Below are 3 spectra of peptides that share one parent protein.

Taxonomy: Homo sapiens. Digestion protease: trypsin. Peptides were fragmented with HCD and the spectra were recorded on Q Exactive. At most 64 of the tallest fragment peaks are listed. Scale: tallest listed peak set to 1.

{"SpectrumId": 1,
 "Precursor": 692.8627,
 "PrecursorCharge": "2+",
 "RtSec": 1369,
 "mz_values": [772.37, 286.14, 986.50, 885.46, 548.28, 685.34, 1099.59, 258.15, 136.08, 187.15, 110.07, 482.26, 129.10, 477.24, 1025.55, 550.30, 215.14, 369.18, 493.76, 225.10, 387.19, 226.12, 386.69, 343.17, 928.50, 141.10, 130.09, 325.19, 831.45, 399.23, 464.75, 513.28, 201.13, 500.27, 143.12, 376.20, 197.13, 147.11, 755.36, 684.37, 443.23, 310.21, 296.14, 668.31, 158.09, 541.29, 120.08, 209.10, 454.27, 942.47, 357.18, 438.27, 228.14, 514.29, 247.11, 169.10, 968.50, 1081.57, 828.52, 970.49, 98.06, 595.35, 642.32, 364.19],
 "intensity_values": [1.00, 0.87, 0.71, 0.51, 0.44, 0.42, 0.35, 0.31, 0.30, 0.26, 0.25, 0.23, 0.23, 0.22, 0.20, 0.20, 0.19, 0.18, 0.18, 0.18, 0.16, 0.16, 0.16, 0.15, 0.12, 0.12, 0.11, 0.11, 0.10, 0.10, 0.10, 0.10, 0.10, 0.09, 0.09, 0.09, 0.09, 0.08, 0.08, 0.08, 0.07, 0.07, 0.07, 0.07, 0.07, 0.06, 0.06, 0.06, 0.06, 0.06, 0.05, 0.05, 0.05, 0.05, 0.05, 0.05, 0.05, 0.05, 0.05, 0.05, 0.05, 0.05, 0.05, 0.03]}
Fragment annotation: 376.20 y3 +SNR, 477.24 y4 +T, 548.28 y5 +A, 685.34 y6 +H, 343.17 y6^2, 772.37 y7 +S, 386.69 y7^2, 885.46 y8 +I, 443.23 y8^2, 986.50 y9 +T, 493.76 y9^2, 1099.59 y10 +L, 550.30 y10^2, 286.14 b3 +N[Deamidated]GI, 399.23 b4 +L, 500.27 b5 +T, 158.09 y1-NH3, 668.31 y6-NH3, 968.50 y9-H2O, 541.29 y10-H2O^2, 482.26 b5-H2O, 595.35 b6-H2O, 258.15 a3, 187.15 internal-LT-CO, 197.13 internal-LT-H2O, 201.13 internal-IS, 209.10 internal-HA, 215.14 internal-LT, 225.10 internal-SH, 296.14 internal-SHA, 110.07 Imm-H
Possible peptides:
1. N[Deamidated]GILTISHATSNR | confident, 98%

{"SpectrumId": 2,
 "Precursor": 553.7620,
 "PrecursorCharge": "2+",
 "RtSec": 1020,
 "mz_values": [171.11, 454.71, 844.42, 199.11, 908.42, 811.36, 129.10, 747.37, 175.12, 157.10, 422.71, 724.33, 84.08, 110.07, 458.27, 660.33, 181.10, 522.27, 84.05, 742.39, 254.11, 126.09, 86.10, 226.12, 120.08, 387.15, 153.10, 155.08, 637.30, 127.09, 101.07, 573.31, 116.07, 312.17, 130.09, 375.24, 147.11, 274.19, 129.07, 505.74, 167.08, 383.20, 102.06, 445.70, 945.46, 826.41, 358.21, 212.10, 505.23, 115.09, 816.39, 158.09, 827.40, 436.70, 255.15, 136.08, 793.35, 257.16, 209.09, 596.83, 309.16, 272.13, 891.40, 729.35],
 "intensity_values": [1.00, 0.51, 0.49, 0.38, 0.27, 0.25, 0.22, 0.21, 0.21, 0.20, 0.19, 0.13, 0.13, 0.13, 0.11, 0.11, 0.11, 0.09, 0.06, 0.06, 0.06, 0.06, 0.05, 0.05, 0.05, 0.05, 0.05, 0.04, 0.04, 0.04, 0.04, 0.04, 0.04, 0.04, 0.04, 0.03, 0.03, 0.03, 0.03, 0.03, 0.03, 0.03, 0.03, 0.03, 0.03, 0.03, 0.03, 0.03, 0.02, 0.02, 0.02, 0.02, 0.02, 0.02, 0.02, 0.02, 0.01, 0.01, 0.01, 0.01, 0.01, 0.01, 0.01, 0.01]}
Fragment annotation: 175.12 y1 +R, 274.19 y2 +V, 375.24 y3 +T, 522.27 y4 +M[Oxidation], 637.30 y5 +D, 724.33 y6 +S, 811.36 y7 +S, 908.42 y8 +P, 454.71 y8^2, 505.23 y9^2 +T, 199.11 b2 +PT, 158.09 y1-NH3, 257.16 y2-NH3, 358.21 y3-NH3, 458.27 y4-CH4SO, 573.31 y5-CH4SO, 660.33 y6-CH4SO, 747.37 y7-CH4SO, 793.35 y7-H2O, 844.42 y8-CH4SO, 422.71 y8-CH4SO^2, 445.70 y8-H2O^2, 945.46 y9-CH4SO, 181.10 b2-H2O, 171.11 a2, 254.11 internal-PSS-H2O, 272.13 internal-PSS, 387.15 internal-PSSD, 505.74 y9^2 isotope
Possible peptides:
1. PTPSSDM[Oxidation]TVR | confident, 99%

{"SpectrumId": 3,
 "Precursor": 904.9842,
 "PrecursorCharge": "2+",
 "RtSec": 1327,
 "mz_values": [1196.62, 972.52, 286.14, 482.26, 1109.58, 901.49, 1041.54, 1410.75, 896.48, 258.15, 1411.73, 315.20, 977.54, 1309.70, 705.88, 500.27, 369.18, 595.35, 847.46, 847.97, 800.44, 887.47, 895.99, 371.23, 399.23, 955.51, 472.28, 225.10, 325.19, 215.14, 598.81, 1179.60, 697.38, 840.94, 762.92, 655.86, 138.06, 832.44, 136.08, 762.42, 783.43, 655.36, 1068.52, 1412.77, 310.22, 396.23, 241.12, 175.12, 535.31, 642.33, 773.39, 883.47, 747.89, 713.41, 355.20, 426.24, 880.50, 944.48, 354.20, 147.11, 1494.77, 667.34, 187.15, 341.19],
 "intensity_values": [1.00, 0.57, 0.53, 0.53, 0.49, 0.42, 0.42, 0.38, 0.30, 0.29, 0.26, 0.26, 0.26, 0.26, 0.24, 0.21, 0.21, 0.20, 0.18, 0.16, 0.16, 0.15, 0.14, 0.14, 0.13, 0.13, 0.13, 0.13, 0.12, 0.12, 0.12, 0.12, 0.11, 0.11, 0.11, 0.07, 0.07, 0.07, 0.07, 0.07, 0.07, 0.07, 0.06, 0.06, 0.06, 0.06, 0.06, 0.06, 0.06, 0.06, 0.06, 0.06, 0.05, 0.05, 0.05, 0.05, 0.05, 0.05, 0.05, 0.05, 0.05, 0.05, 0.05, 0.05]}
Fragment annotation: 147.11 y1 +K, 315.20 y3 +PA, 713.41 y6 +NRQ, 800.44 y7 +S, 901.49 y8 +T, 972.52 y9 +A, 1109.58 y10 +H, 1196.62 y11 +S, 598.81 y11^2, 1309.70 y12 +I, 655.36 y12^2, 1410.75 y13 +T, 705.88 y13^2, 762.42 y14^2 +L, 847.46 y16^2 +GI, 286.14 b3 +N[Deamidated]GI, 399.23 b4 +L, 500.27 b5 +T, 1494.77 b14, 747.89 b14^2, 426.24 y4-NH3, 883.47 y8-H2O, 955.51 y9-NH3, 1179.60 y11-NH3, 697.38 y13-NH3^2, 482.26 b5-H2O, 595.35 b6-H2O, 258.15 a3, 371.23 a4, 472.28 a5, 895.99 parent-H2O^2, 896.48 parent-NH3^2, 187.15 internal-LT-CO, 215.14 internal-LT, 225.10 internal-SH, 655.86 y12^2 isotope, 762.92 y14^2 isotope
Possible peptides:
1. N[Deamidated]GILTISHATSNRQPAK | confident, 98%

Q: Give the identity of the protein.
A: Arf-GAP with SH3 domain, ANK repeat and PH domain-containing protein 1 (ASAP1, Q9ULH1).

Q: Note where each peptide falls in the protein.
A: NGILTISHATSNR (351-363), NGILTISHATSNRQPAK (351-367), PTPSSDMTVR (530-539).

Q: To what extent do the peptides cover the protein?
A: covered=27; length=1129 residues; coverage=2%